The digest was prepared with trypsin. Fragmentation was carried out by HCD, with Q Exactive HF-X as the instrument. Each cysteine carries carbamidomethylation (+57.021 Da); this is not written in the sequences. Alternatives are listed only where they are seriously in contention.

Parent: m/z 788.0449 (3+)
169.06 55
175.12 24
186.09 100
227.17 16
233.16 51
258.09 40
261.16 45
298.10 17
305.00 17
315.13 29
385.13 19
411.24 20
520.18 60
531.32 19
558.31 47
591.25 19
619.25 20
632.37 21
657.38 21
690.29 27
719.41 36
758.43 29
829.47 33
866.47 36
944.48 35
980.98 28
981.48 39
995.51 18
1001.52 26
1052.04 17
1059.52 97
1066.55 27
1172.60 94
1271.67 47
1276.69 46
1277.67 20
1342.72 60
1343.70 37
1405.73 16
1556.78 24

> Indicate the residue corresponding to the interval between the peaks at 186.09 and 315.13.
The residue matching the gap of 129.04 is glutamate (E), residue mass 129.04.

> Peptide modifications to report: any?
No reportable modification.

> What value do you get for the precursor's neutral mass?
Multiplying (m/z − 1.00728) by 3 gives a neutral mass of 2361.113 Da.

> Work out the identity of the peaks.
y1 +R (175.12), y3 +HV (411.24), y4 +F (558.31), y5 +V (657.38), y6 +T (758.43), y7 +A (829.47), y8 +D (944.48), y9 +D (1059.52), y10 +L (1172.60), y11 +V (1271.67), y12 +A (1342.72), y17(2+) (980.98), b2 +GQ (186.09), b3 +E (315.13), b2-17 (169.06), b3-17 (298.10), b4-17 (385.13), internal PC (258.09), internal PCFD (520.18), internal PCFDV (619.25), internal PCFDVA (690.29), y17(2+) M+1 (981.48)

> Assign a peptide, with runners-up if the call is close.
GQESPCFDVAVLDDATVFHVR
Reliability: confident, 99%

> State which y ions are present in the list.
y1, y3, y4, y5, y6, y7, y8, y9, y10, y11, y12 and y17.

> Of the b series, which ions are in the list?
b2 and b3.

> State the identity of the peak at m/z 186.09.
You are looking at b2 at m/z 186.09, which corresponds to the first 2 residues (GQ), charge 1+.

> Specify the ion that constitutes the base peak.
m/z 186.09, ion b2, the first 2 residues (GQ), charge 1+.